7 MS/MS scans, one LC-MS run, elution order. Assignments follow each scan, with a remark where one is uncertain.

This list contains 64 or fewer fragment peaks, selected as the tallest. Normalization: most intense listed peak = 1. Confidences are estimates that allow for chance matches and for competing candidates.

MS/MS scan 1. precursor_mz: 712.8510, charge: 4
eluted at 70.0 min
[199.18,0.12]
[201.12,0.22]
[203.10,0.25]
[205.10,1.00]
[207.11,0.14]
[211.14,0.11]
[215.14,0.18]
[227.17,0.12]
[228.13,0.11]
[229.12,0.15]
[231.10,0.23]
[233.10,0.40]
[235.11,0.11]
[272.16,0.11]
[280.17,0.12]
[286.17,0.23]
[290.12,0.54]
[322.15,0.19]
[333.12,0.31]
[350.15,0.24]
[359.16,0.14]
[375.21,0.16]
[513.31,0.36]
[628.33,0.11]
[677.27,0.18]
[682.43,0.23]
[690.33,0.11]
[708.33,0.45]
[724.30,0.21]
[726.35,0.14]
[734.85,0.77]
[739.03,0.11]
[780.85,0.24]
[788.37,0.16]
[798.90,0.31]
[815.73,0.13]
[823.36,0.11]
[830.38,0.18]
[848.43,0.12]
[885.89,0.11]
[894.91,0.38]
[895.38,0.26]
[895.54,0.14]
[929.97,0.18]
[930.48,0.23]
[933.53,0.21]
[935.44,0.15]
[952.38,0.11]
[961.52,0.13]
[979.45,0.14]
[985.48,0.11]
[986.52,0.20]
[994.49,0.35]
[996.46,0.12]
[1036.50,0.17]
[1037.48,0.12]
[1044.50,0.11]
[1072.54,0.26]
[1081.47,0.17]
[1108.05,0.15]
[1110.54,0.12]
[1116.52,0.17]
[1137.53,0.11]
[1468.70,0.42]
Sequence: TMGITEAGVEYVKPPHTTFC[Carbamidomethyl]DAPVAR picked at isotope +1, probability 99%
Bond coverage: 16 of 25
Matched peaks:
[199.18,0.12] <?>
[201.12,0.22] <int. VE-CO>
[203.10,0.25] <int. TT>
[205.10,1.00] <a2>
[207.11,0.14] <?>
[211.14,0.11] <?>
[215.14,0.18] <int. IT>
[227.17,0.12] <?>
[228.13,0.11] <int. AGV>
[229.12,0.15] <int. VE>
[231.10,0.23] <int. TE>
[233.10,0.40] <b2>
[235.11,0.11] <?>
[272.16,0.11] <int. GIT>
[280.17,0.12] <?>
[286.17,0.23] <?>
[290.12,0.54] <b3>
[322.15,0.19] <?>
[333.12,0.31] <?>
[350.15,0.24] <?>
[359.16,0.14] <int. TEAG>
[375.21,0.16] <?>
[513.31,0.36] <y5>
[628.33,0.11] <?>
[677.27,0.18] <?>
[682.43,0.23] <?>
[690.33,0.11] <?>
[708.33,0.45] <parent-NH3++++>
[724.30,0.21] <?>
[726.35,0.14] <y13-NH3++>
[734.85,0.77] <y13++>
[739.03,0.11] <y20+++>
[780.85,0.24] <?>
[788.37,0.16] <y7>
[798.90,0.31] <y14++>
[815.73,0.13] <y22+++>
[823.36,0.11] <?>
[830.38,0.18] <?>
[848.43,0.12] <y15++>
[885.89,0.11] <?>
[894.91,0.38] <?>
[895.38,0.26] <?>
[895.54,0.14] <?>
[929.97,0.18] <y16++>
[930.48,0.23] <y16++ isotope>
[933.53,0.21] <?>
[935.44,0.15] <y8>
[952.38,0.11] <?>
[961.52,0.13] <?>
[979.45,0.14] <?>
[985.48,0.11] <y17-H2O++>
[986.52,0.20] <?>
[994.49,0.35] <y17++>
[996.46,0.12] <?>
[1036.50,0.17] <y9>
[1037.48,0.12] <?>
[1044.50,0.11] <?>
[1072.54,0.26] <y19++>
[1081.47,0.17] <?>
[1108.05,0.15] <y20++>
[1110.54,0.12] <b20++>
[1116.52,0.17] <?>
[1137.53,0.11] <y10>
[1468.70,0.42] <y13>

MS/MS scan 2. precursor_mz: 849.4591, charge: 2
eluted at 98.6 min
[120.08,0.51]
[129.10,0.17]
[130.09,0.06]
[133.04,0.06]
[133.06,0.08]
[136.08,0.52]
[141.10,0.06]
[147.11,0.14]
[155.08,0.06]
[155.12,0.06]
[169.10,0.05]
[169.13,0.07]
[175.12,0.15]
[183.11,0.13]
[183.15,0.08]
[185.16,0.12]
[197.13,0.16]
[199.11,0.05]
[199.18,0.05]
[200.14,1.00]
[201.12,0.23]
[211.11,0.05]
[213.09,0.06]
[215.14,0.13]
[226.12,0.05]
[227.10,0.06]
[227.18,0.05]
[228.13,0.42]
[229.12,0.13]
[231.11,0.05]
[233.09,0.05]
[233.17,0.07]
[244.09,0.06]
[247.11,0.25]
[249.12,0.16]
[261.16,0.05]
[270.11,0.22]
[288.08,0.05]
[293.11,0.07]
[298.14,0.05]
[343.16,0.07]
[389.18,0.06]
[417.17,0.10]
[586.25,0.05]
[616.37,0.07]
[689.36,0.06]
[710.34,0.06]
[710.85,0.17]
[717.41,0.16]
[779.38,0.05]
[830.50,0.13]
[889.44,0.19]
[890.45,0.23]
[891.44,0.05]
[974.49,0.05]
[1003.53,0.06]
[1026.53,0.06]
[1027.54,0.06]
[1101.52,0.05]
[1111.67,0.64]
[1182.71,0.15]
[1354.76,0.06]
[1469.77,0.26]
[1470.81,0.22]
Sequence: NIDGDAPALLTGLDALK picked at isotope +1, probability 99%
Bond coverage: 8 of 16
Matched peaks:
[120.08,0.51] <?>
[129.10,0.17] <y1-H2O>
[130.09,0.06] <y1-NH3>
[133.04,0.06] <?>
[133.06,0.08] <?>
[136.08,0.52] <?>
[141.10,0.06] <?>
[147.11,0.14] <y1>
[155.08,0.06] <?>
[155.12,0.06] <?>
[169.10,0.05] <?>
[169.13,0.07] <?>
[175.12,0.15] <?>
[183.11,0.13] <?>
[183.15,0.08] <?>
[185.16,0.12] <?>
[197.13,0.16] <?>
[199.11,0.05] <?>
[199.18,0.05] <?>
[200.14,1.00] <a2>
[201.12,0.23] <?>
[211.11,0.05] <b2-NH3>
[213.09,0.06] <?>
[215.14,0.13] <?>
[226.12,0.05] <?>
[227.10,0.06] <?>
[227.18,0.05] <?>
[228.13,0.42] <b2>
[229.12,0.13] <?>
[231.11,0.05] <?>
[233.09,0.05] <?>
[233.17,0.07] <?>
[244.09,0.06] <int. GDA>
[247.11,0.25] <?>
[249.12,0.16] <?>
[261.16,0.05] <?>
[270.11,0.22] <?>
[288.08,0.05] <int. DGD>
[293.11,0.07] <?>
[298.14,0.05] <?>
[343.16,0.07] <b3>
[389.18,0.06] <?>
[417.17,0.10] <?>
[586.25,0.05] <b6>
[616.37,0.07] <y6>
[689.36,0.06] <?>
[710.34,0.06] <?>
[710.85,0.17] <?>
[717.41,0.16] <y7>
[779.38,0.05] <?>
[830.50,0.13] <y8>
[889.44,0.19] <?>
[890.45,0.23] <?>
[891.44,0.05] <?>
[974.49,0.05] <?>
[1003.53,0.06] <?>
[1026.53,0.06] <?>
[1027.54,0.06] <?>
[1101.52,0.05] <?>
[1111.67,0.64] <y11>
[1182.71,0.15] <y12>
[1354.76,0.06] <y14>
[1469.77,0.26] <?>
[1470.81,0.22] <?>

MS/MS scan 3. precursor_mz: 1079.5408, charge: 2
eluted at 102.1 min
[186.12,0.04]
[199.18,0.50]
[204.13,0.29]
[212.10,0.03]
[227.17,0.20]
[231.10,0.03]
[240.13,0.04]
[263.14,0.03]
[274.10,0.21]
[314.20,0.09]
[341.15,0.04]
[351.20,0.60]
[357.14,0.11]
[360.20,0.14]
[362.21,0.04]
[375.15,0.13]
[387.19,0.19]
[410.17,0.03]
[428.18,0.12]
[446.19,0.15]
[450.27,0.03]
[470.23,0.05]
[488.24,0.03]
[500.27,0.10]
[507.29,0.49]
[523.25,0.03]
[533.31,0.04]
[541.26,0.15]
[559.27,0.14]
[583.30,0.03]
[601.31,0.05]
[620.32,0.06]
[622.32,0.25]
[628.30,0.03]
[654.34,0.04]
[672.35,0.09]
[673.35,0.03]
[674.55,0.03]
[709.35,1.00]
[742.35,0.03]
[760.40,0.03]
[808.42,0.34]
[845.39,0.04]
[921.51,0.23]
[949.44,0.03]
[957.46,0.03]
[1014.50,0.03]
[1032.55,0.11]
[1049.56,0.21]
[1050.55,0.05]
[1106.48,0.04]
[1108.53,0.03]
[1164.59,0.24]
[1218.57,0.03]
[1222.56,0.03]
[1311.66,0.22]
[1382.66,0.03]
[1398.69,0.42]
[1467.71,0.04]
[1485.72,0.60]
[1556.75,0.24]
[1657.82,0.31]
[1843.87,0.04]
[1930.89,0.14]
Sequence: LISGETASSFDQLVSDGVFGK picked at isotope +1, probability 99%
Bond coverage: 17 of 20
Matched peaks:
[186.12,0.04] <y2-H2O>
[199.18,0.50] <a2>
[204.13,0.29] <y2>
[212.10,0.03] <?>
[227.17,0.20] <b2>
[231.10,0.03] <int. ET>
[240.13,0.04] <?>
[263.14,0.03] <?>
[274.10,0.21] <int. SGE>
[314.20,0.09] <b3>
[341.15,0.04] <?>
[351.20,0.60] <y3>
[357.14,0.11] <?>
[360.20,0.14] <?>
[362.21,0.04] <?>
[375.15,0.13] <int. SGET>
[387.19,0.19] <int. ISGE>
[410.17,0.03] <?>
[428.18,0.12] <?>
[446.19,0.15] <?>
[450.27,0.03] <y4>
[470.23,0.05] <?>
[488.24,0.03] <?>
[500.27,0.10] <b5>
[507.29,0.49] <y5>
[523.25,0.03] <?>
[533.31,0.04] <?>
[541.26,0.15] <?>
[559.27,0.14] <?>
[583.30,0.03] <b6-H2O>
[601.31,0.05] <b6>
[620.32,0.06] <?>
[622.32,0.25] <y6>
[628.30,0.03] <?>
[654.34,0.04] <b7-H2O>
[672.35,0.09] <b7>
[673.35,0.03] <?>
[674.55,0.03] <?>
[709.35,1.00] <y7>
[742.35,0.03] <?>
[760.40,0.03] <?>
[808.42,0.34] <y8>
[845.39,0.04] <?>
[921.51,0.23] <y9>
[949.44,0.03] <?>
[957.46,0.03] <?>
[1014.50,0.03] <?>
[1032.55,0.11] <y10-NH3>
[1049.56,0.21] <y10>
[1050.55,0.05] <?>
[1106.48,0.04] <?>
[1108.53,0.03] <b11>
[1164.59,0.24] <y11>
[1218.57,0.03] <b12-H2O>
[1222.56,0.03] <?>
[1311.66,0.22] <y12>
[1382.66,0.03] <?>
[1398.69,0.42] <y13>
[1467.71,0.04] <y14-H2O>
[1485.72,0.60] <y14>
[1556.75,0.24] <y15>
[1657.82,0.31] <y16>
[1843.87,0.04] <y18>
[1930.89,0.14] <y19>

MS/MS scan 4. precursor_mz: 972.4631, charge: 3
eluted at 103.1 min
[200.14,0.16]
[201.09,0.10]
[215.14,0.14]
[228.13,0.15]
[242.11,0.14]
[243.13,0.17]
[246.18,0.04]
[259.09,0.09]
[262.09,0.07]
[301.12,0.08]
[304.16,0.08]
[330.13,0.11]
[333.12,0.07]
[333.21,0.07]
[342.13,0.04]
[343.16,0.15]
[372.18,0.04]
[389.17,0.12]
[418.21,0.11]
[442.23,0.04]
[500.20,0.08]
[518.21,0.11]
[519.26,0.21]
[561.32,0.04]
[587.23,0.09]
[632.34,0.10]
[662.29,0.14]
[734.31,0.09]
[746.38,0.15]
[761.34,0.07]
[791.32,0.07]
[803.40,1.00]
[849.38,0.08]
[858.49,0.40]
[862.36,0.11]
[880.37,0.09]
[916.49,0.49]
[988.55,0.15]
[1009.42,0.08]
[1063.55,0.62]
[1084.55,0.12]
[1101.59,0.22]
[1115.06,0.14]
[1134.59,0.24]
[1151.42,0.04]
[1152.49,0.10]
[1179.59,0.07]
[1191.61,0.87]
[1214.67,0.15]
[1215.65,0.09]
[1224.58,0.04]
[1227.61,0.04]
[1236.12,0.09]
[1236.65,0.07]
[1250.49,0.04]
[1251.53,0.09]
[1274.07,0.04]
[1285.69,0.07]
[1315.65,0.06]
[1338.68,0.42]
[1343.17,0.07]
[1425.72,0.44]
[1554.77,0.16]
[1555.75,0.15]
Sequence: no peptide assigned

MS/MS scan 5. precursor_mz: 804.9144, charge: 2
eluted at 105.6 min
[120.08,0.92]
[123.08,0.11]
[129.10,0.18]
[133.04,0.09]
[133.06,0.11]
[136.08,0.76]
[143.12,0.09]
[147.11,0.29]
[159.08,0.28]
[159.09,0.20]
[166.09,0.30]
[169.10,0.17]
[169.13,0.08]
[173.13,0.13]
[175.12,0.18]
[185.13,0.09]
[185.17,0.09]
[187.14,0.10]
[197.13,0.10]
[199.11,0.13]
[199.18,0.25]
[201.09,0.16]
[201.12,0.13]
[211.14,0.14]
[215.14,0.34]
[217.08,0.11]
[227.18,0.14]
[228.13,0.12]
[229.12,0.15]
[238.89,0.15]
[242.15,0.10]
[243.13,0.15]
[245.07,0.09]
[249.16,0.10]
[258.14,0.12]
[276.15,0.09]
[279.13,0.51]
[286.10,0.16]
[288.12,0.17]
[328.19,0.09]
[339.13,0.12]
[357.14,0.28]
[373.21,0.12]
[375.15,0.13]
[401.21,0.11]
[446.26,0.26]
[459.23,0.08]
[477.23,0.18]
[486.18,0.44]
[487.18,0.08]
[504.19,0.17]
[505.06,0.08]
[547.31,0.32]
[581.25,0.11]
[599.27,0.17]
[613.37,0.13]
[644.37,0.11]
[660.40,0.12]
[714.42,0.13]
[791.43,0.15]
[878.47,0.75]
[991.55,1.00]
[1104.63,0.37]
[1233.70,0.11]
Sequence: ESSAEILSMITGLEK picked at isotope +1, probability 99%
Bond coverage: 11 of 14
Matched peaks:
[120.08,0.92] <?>
[123.08,0.11] <?>
[129.10,0.18] <y1-H2O>
[133.04,0.09] <?>
[133.06,0.11] <?>
[136.08,0.76] <?>
[143.12,0.09] <?>
[147.11,0.29] <y1>
[159.08,0.28] <?>
[159.09,0.20] <?>
[166.09,0.30] <?>
[169.10,0.17] <?>
[169.13,0.08] <?>
[173.13,0.13] <?>
[175.12,0.18] <?>
[185.13,0.09] <?>
[185.17,0.09] <?>
[187.14,0.10] <?>
[197.13,0.10] <?>
[199.11,0.13] <?>
[199.18,0.25] <?>
[201.09,0.16] <?>
[201.12,0.13] <?>
[211.14,0.14] <?>
[215.14,0.34] <?>
[217.08,0.11] <b2>
[227.18,0.14] <?>
[228.13,0.12] <?>
[229.12,0.15] <?>
[238.89,0.15] <?>
[242.15,0.10] <?>
[243.13,0.15] <?>
[245.07,0.09] <?>
[249.16,0.10] <?>
[258.14,0.12] <y2-H2O>
[276.15,0.09] <y2>
[279.13,0.51] <?>
[286.10,0.16] <b3-H2O>
[288.12,0.17] <int. SAE>
[328.19,0.09] <?>
[339.13,0.12] <?>
[357.14,0.28] <b4-H2O>
[373.21,0.12] <?>
[375.15,0.13] <b4>
[401.21,0.11] <?>
[446.26,0.26] <y4>
[459.23,0.08] <?>
[477.23,0.18] <?>
[486.18,0.44] <b5-H2O>
[487.18,0.08] <?>
[504.19,0.17] <b5>
[505.06,0.08] <?>
[547.31,0.32] <y5>
[581.25,0.11] <?>
[599.27,0.17] <b6-H2O>
[613.37,0.13] <?>
[644.37,0.11] <?>
[660.40,0.12] <y6>
[714.42,0.13] <?>
[791.43,0.15] <y7>
[878.47,0.75] <y8>
[991.55,1.00] <y9>
[1104.63,0.37] <y10>
[1233.70,0.11] <y11>

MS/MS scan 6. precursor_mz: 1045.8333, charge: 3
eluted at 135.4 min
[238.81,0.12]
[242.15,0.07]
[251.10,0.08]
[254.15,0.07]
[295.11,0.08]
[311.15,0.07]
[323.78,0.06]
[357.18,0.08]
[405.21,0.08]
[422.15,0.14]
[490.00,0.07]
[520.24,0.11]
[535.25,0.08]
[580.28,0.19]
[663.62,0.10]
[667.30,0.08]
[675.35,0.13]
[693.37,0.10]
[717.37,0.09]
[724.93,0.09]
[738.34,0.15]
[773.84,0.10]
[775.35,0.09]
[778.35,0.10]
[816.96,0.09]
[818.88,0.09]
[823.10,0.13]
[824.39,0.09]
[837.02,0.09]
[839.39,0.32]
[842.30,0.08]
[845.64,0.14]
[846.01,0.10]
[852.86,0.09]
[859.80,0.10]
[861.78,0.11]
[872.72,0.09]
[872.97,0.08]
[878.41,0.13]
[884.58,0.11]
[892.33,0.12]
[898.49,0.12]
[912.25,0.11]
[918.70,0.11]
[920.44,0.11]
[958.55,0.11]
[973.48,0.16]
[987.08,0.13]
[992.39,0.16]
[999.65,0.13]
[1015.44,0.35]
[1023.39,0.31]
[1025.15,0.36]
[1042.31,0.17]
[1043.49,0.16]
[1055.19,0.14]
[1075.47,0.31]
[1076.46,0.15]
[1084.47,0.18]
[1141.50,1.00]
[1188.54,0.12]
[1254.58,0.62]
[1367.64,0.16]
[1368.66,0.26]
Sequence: MYTALLPNYSQELNEIIGNMTAFDETR picked at isotope +1, probability 90%
Bond coverage: 12 of 26
Matched peaks:
[238.81,0.12] <?>
[242.15,0.07] <?>
[251.10,0.08] <?>
[254.15,0.07] <?>
[295.11,0.08] <b2>
[311.15,0.07] <?>
[323.78,0.06] <?>
[357.18,0.08] <int. ELN>
[405.21,0.08] <y3>
[422.15,0.14] <?>
[490.00,0.07] <?>
[520.24,0.11] <y4>
[535.25,0.08] <?>
[580.28,0.19] <b5>
[663.62,0.10] <?>
[667.30,0.08] <y5>
[675.35,0.13] <b6-H2O>
[693.37,0.10] <b6>
[717.37,0.09] <?>
[724.93,0.09] <?>
[738.34,0.15] <y6>
[773.84,0.10] <?>
[775.35,0.09] <?>
[778.35,0.10] <?>
[816.96,0.09] <?>
[818.88,0.09] <?>
[823.10,0.13] <?>
[824.39,0.09] <?>
[837.02,0.09] <?>
[839.39,0.32] <y7>
[842.30,0.08] <?>
[845.64,0.14] <?>
[846.01,0.10] <?>
[852.86,0.09] <?>
[859.80,0.10] <?>
[861.78,0.11] <?>
[872.72,0.09] <?>
[872.97,0.08] <?>
[878.41,0.13] <?>
[884.58,0.11] <?>
[892.33,0.12] <?>
[898.49,0.12] <?>
[912.25,0.11] <?>
[918.70,0.11] <?>
[920.44,0.11] <?>
[958.55,0.11] <?>
[973.48,0.16] <?>
[987.08,0.13] <?>
[992.39,0.16] <?>
[999.65,0.13] <?>
[1015.44,0.35] <?>
[1023.39,0.31] <?>
[1025.15,0.36] <?>
[1042.31,0.17] <?>
[1043.49,0.16] <?>
[1055.19,0.14] <?>
[1075.47,0.31] <?>
[1076.46,0.15] <?>
[1084.47,0.18] <y9>
[1141.50,1.00] <y10>
[1188.54,0.12] <?>
[1254.58,0.62] <y11>
[1367.64,0.16] <y12>
[1368.66,0.26] <?>

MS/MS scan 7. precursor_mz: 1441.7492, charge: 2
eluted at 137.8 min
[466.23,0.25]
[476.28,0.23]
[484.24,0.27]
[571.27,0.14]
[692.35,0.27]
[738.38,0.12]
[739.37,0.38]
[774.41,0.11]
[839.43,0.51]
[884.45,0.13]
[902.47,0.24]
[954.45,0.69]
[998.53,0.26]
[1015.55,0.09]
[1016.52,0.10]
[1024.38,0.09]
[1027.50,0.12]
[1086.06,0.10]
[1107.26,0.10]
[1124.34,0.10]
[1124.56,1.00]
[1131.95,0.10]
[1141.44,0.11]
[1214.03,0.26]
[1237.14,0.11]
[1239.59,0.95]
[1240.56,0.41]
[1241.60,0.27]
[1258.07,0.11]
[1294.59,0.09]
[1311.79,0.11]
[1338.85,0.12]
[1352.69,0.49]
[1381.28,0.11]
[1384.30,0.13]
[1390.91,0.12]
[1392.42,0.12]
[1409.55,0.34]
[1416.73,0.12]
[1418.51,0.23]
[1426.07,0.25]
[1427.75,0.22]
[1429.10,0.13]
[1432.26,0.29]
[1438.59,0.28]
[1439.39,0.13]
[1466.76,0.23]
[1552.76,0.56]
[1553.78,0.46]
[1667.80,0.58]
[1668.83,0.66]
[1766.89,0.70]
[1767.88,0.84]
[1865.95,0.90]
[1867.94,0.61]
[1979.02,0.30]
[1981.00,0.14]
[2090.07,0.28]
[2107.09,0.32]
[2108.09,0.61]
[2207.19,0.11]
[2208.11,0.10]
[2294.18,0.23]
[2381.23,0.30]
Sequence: QLSTASSVQIVVDSLIDGIDFSESLTR picked at isotope +2, probability 99%
Bond coverage: 13 of 26
Matched peaks:
[466.23,0.25] <?>
[476.28,0.23] <y4>
[484.24,0.27] <b5-NH3>
[571.27,0.14] <b6-NH3>
[692.35,0.27] <y6>
[738.38,0.12] <?>
[739.37,0.38] <?>
[774.41,0.11] <b8>
[839.43,0.51] <y7>
[884.45,0.13] <b9-H2O>
[902.47,0.24] <b9>
[954.45,0.69] <y8>
[998.53,0.26] <b10-NH3>
[1015.55,0.09] <b10>
[1016.52,0.10] <?>
[1024.38,0.09] <?>
[1027.50,0.12] <?>
[1086.06,0.10] <?>
[1107.26,0.10] <?>
[1124.34,0.10] <?>
[1124.56,1.00] <y10>
[1131.95,0.10] <?>
[1141.44,0.11] <?>
[1214.03,0.26] <?>
[1237.14,0.11] <?>
[1239.59,0.95] <y11>
[1240.56,0.41] <?>
[1241.60,0.27] <?>
[1258.07,0.11] <?>
[1294.59,0.09] <?>
[1311.79,0.11] <?>
[1338.85,0.12] <?>
[1352.69,0.49] <y12>
[1381.28,0.11] <?>
[1384.30,0.13] <?>
[1390.91,0.12] <?>
[1392.42,0.12] <?>
[1409.55,0.34] <?>
[1416.73,0.12] <?>
[1418.51,0.23] <?>
[1426.07,0.25] <?>
[1427.75,0.22] <?>
[1429.10,0.13] <?>
[1432.26,0.29] <?>
[1438.59,0.28] <?>
[1439.39,0.13] <?>
[1466.76,0.23] <?>
[1552.76,0.56] <y14>
[1553.78,0.46] <?>
[1667.80,0.58] <y15>
[1668.83,0.66] <?>
[1766.89,0.70] <y16>
[1767.88,0.84] <y16 isotope>
[1865.95,0.90] <y17>
[1867.94,0.61] <?>
[1979.02,0.30] <y18>
[1981.00,0.14] <?>
[2090.07,0.28] <y19-NH3>
[2107.09,0.32] <y19>
[2108.09,0.61] <y19 isotope>
[2207.19,0.11] <?>
[2208.11,0.10] <?>
[2294.18,0.23] <?>
[2381.23,0.30] <?>

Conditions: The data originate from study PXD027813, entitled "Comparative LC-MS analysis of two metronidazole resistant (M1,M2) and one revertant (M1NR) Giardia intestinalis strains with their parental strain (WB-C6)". Taxonomy: Giardia lamblia ATCC 50803. Sample conditions: material: trophozoite cells; medium: TYI-S-33; strain: WB-C6; genotype: parental, metronidazole sensitive. Protein digestion was performed with trypsin. Measured on Q Exactive Plus (HCD).